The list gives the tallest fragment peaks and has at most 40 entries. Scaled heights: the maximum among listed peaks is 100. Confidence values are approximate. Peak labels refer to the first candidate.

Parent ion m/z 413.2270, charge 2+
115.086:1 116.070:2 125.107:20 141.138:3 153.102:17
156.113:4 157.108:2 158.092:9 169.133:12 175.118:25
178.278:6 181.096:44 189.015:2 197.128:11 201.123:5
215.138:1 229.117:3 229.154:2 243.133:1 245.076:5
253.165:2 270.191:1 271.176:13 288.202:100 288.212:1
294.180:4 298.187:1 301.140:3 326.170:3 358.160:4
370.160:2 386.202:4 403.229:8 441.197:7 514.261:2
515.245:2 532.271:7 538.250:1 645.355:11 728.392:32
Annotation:
175.118	y(1) +R
288.202	y(2) +L
245.076	b(2) +ED
441.197	b(4) +PV
538.250	b(5) +P
157.108	y(1)-H2O
158.092	y(1)-NH3
270.191	y(2)-H2O
271.176	y(2)-NH3
169.133	PV-CO internal
197.128	PV internal
294.180	PVP internal
Peptide: EDPVPLR, high
Chemical formula: C36H60N10O12
Theoretical neutral mass: 824.4392 Da
Precursor mass error: +0.3 ppm
Bonds covered: 4 of 6
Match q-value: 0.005
Neutral mass: 824.439 Da
Residues whose order the peaks leave open: E1-D2, P3-V4

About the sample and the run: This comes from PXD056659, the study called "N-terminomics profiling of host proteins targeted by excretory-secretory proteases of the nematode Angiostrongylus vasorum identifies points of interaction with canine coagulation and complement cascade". The study covers Canis lupus familiaris and Angiostrongylus vasorum. Experimental condition: material: serum; health: healthy; tmt channels: Angiostrongylus vasorum ESP-treated and PBS control, 5 dogs each; extract: post-polymer N-terminal peptides (TAILS). enzyme=trypsin. Instrument used: Orbitrap Fusion Lumos. Fragmentation used: HCD.